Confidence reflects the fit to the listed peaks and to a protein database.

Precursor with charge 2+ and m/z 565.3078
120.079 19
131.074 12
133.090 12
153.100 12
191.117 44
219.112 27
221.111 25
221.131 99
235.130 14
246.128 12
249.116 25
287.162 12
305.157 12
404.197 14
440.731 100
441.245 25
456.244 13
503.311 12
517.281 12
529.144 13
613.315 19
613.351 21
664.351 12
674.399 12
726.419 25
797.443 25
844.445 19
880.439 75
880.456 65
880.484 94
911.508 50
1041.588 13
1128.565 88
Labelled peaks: immonium F 120.079 | a2 191.117 | b2 219.112 | a3 305.157 | b4 404.197 | y8(2+) 456.244 | b5 517.281 | y5 613.351 | b6 664.351 | y6 726.419 | y7 797.443 | y8 911.508 | y9-NH3 1041.588
Interpretation: AFNAIFGYVK
Reliability: almost certain, 99%
PTMs: none; Chemical formula: C56H80N12O13; Monoisotopic mass: 1128.5968 Da; Bond coverage: 5 of 9; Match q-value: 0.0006; Residues whose order the peaks leave open: A1-F2, G7-K10

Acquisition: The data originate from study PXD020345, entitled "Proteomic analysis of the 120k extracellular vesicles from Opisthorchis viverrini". Sample: Opisthorchis viverrini. Conditions of this sample: material: 120k extracellular vesicles from adult worm excretory/secretory products; medium: RPMI 1640 with 1% glucose; extract: intravesicular cargo proteins (sonication release); fraction: gel slice 4. Peptides were produced with trypsin as the protease. Instrument: TripleTOF 6600.